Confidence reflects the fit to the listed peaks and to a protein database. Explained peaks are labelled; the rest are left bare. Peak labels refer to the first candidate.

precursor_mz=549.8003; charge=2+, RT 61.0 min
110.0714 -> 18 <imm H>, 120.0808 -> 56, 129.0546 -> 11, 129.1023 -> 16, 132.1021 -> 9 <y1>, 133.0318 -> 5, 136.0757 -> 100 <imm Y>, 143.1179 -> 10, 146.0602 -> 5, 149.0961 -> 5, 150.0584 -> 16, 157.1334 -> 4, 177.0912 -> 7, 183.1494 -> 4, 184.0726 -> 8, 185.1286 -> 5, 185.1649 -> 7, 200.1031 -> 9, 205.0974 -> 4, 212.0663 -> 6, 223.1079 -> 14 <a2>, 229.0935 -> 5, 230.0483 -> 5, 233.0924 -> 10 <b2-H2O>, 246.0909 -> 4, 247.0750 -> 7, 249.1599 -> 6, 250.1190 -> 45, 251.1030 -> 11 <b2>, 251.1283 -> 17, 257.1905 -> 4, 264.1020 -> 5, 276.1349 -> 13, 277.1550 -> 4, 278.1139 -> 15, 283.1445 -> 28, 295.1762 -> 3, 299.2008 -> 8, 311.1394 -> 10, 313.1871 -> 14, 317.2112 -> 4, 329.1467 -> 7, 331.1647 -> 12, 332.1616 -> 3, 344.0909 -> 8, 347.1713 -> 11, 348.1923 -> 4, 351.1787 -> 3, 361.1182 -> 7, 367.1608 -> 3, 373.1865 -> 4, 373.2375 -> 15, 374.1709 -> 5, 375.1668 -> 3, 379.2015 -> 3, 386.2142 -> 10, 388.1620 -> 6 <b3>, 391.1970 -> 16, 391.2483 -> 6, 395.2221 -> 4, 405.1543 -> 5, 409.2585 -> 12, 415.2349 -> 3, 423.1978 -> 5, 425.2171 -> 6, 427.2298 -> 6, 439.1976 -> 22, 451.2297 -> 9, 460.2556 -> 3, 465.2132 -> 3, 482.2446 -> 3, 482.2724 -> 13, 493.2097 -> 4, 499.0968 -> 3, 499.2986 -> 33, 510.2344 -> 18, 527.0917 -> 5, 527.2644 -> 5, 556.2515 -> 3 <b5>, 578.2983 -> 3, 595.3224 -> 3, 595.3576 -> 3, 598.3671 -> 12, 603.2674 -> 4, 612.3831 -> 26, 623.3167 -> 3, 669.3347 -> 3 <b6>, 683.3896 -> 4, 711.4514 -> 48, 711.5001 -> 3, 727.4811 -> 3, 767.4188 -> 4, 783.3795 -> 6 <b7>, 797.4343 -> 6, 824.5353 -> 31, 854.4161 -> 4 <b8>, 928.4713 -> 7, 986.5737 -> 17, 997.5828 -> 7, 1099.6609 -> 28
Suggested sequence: SYHPALNAIL, 99%
Modifications: none; Elemental formula: C51H79N13O14; Monoisotopic mass: 1097.5869 Da; Matched intensity: 17%; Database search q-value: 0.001; Source protein: Dual E2 ubiquitin-conjugating enzyme/E3 ubiquitin-protein ligase BIRC6 (BIRC6, Q9NR09); Protein positions: 74-83; Organism: Homo sapiens; Precursor neutral mass: 1097.586 Da; Order not shown by the fragments: S1-Y2, P4-A5

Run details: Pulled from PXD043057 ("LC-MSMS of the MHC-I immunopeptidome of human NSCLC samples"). Species: Homo sapiens. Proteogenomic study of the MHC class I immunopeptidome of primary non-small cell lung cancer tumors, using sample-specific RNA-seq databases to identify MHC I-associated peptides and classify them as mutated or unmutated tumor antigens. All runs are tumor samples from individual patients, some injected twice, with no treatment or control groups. Conditions of this sample: material: lung tumor tissue; clinical group: non-small cell lung carcinoma; extract: MHC class I immunoprecipitation (W6/32), eluted peptides. No protease digestion was performed before the peptides were measured. The peptides were measured on orbitrap.